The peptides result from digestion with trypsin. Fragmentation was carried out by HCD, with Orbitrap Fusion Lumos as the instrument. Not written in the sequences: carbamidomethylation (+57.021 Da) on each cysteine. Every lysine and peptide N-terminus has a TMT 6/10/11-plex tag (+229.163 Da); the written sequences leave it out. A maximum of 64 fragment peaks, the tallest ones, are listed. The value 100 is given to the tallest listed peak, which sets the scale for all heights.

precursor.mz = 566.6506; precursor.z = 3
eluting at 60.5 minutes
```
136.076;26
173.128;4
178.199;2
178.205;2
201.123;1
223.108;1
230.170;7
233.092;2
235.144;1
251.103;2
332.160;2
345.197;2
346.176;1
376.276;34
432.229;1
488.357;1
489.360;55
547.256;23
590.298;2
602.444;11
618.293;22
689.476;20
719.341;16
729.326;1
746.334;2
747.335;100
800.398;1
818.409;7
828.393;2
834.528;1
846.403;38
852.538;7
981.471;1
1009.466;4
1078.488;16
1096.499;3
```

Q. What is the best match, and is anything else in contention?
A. DSDAEVYSIIK
Match probability: 99%

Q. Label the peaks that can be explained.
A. 136.076 is imm Y, 173.128 is int SI-CO, 201.123 is int SI, 223.108 is int YS-CO, 230.170 is whole tag, 233.092 is int YS-H2O, 251.103 is int YS, 345.197 is b1, 376.276 is y1, 432.229 is b2, 489.360 is y2, 547.256 is b3, 590.298 is a4, 602.444 is y3, 618.293 is b4, 689.476 is y4, 719.341 is a5, 729.326 is b5-H2O, 747.335 is b5, 818.409 is a6, 828.393 is b6-H2O, 834.528 is y5-H2O, 846.403 is b6, 852.538 is y5, 981.471 is a7, 1009.466 is b7, 1078.488 is b8-H2O, 1096.499 is b8

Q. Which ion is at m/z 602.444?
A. m/z 602.444 is y3: the last 3 residues (IIK), charge 1+.